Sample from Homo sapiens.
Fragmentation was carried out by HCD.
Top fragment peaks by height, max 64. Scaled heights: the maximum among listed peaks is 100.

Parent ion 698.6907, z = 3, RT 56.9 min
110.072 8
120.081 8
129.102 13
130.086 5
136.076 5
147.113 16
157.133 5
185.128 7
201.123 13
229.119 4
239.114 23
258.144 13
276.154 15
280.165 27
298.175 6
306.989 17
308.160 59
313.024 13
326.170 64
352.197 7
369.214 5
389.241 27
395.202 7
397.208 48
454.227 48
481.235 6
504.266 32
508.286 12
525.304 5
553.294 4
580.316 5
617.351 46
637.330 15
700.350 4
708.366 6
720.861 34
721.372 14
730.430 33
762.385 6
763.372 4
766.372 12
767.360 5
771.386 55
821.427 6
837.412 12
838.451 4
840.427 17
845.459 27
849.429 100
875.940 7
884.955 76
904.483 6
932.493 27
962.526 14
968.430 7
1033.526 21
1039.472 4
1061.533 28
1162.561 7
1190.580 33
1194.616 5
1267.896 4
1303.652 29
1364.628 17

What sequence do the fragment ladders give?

With a charge of 3+, the precursor at m/z 698.6907 amounts to 2093.050 Da as a neutral molecule.

y ions, from the C-terminus, starting at water plus a proton (19.018):
y1 147.113: +128.095 = K
y2 276.154: +129.041 = E
y3 389.241: +113.087 = L/I
y4 504.266: +115.025 = D
y5 617.351: +113.085 = L/I
y6 730.430: +113.079 = L/I
y7 845.459: +115.029 = D
y8 932.493: +87.034 = S
y9 1061.533: +129.040 = E
y10 1190.580: +129.047 = E
y11 1303.652: +113.072 = L/I
From the end of the y ladder to the whole peptide (MH+): 790.41 = an unassigned stretch

b series from the N-terminal end, starting value H+ (1.007):
b? 326.170: +325.163 = an unassigned stretch
b? 397.208: +71.038 = A
b? 454.227: +57.019 = G
b? 553.294: +99.067 = V
b? 904.483: +351.189 = an unassigned stretch
b? 1033.526: +129.043 = E
b? 1162.561: +129.035 = E
b? 1364.628: +202.067 = a gap that may be A + M, or D + S (this step gives no order)

b 553.294 plus y 1303.652 differs from the neutral mass plus two protons by 238.12 = a gap that may be H + T (this step gives no order)

That gives <gap 325.163>AGV<gap 238.12>LEESDLLDLEK; these steps do not settle the rest. Any L could be I.

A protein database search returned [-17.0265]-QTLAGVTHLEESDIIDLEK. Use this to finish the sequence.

325.163 Da is [-17.0265]-QTL, whose residues add up to 325.164.
238.12 Da is TH, whose residues add up to 238.107.
Peptide mass: 2093.053 Da (calculated).

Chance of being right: 99%
Identified fragments: 110.072 imm. H | 129.102 y1-H2O | 130.086 y1-NH3 | 147.113 y1 | 157.133 int LA-CO | 185.128 int LA | 201.123 int VT | 229.119 int DI | 239.114 int TH | 258.144 y2-H2O | 276.154 y2 | 298.175 a3 | 308.160 b3-H2O | 326.170 b3 | 352.197 int THL | 369.214 a4 | 389.241 y3 | 395.202 int GVTH | 397.208 b4 | 454.227 b5 | 504.266 y4 | 525.304 a6 | 553.294 b6 | 617.351 y5 | 720.861 y12++ | 730.430 y6 | 762.385 y13-H2O++ | 771.386 y13++ | 840.427 y15-H2O++ | 845.459 y7 | 849.429 y15++ | 875.940 y16-H2O++ | 884.955 y16++ | 904.483 b9 | 932.493 y8 | 1033.526 b10 | 1061.533 y9 | 1162.561 b11 | 1190.580 y10 | 1303.652 y11 | 1364.628 b13